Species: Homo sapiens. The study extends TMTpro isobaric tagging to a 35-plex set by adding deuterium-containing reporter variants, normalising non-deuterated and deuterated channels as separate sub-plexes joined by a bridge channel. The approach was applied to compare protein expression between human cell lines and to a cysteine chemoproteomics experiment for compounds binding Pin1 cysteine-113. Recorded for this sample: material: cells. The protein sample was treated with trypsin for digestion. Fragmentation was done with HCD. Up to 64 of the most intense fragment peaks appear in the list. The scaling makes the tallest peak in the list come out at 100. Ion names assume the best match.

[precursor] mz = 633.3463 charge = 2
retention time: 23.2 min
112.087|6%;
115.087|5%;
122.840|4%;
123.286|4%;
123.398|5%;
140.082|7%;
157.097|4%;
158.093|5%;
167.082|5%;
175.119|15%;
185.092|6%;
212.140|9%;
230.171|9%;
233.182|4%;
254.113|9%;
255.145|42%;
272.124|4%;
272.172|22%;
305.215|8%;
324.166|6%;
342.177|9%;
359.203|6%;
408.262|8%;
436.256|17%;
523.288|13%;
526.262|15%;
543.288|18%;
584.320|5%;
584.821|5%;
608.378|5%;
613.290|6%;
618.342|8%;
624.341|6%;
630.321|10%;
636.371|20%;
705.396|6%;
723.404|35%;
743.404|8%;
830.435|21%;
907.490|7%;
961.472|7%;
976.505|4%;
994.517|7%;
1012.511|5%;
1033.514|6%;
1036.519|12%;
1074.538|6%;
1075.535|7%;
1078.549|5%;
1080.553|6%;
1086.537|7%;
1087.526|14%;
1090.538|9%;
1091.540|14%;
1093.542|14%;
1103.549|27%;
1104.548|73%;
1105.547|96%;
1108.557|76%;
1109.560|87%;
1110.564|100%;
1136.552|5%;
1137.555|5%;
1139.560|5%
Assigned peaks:
112.087,imm. R-NH3
158.093,y1-NH3
175.119,y1
254.113,internal-SPS-H2O
255.145,y2-NH3
272.124,internal-SPS
272.172,y2
305.215,cleaved tag
342.177,y3-NH3
359.203,y3
408.262,a1
436.256,b1
523.288,b2
526.262,y5-NH3
543.288,y5
608.378,a3
613.290,y6-NH3
624.341,precursor-H2O++
630.321,y6
636.371,b3
705.396,b4-H2O
723.404,b4
743.404,y7
830.435,y8
907.490,b6
976.505,b7-H2O
994.517,b7
Possible peptides:
#1 (tmtpro)-MSLSPSSPR (99%)
Formula: C47[13C]7H93N13[15N]2O17S; Precursor error: +0.8 ppm; Matched intensity: 33%; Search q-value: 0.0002; Organism: Homo sapiens; Observed mass: 1264.678 Da